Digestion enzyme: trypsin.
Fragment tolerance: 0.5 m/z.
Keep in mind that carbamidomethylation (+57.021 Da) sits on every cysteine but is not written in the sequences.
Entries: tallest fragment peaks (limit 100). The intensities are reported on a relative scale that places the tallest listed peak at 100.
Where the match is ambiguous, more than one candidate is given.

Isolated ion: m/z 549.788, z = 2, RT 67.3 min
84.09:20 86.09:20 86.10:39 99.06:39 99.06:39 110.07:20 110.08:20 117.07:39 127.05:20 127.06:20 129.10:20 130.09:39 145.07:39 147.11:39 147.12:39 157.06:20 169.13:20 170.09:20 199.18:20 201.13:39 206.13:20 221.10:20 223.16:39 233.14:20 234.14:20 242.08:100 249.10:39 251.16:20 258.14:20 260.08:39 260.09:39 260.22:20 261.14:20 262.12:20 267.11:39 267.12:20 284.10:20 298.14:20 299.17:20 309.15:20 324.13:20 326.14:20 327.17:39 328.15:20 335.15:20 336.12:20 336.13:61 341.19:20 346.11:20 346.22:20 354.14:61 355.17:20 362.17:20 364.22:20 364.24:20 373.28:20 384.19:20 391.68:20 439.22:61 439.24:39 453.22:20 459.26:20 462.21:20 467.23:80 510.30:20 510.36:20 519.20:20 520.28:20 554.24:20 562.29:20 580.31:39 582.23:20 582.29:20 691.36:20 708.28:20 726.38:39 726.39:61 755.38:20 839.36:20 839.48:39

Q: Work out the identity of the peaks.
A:
86.10  imm(L/I)
110.07  imm(H)
117.07  a2
127.05  b2-H2O
129.10  y1-H2O
145.07  b2
147.11  y1
242.08  b3-H2O
260.08  b3
260.22  y2
373.28  y3
510.30  y4
708.28  b7-H2O
726.39  y6
839.36  b8
839.48  y7

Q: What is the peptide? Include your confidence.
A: GSDISEHLLK, probability 99%

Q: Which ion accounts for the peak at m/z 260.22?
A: m/z 260.22: y2, the last 2 residues (LK), charge 1+.

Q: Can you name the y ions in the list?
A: y1, y2, y3, y4, y6 and y7.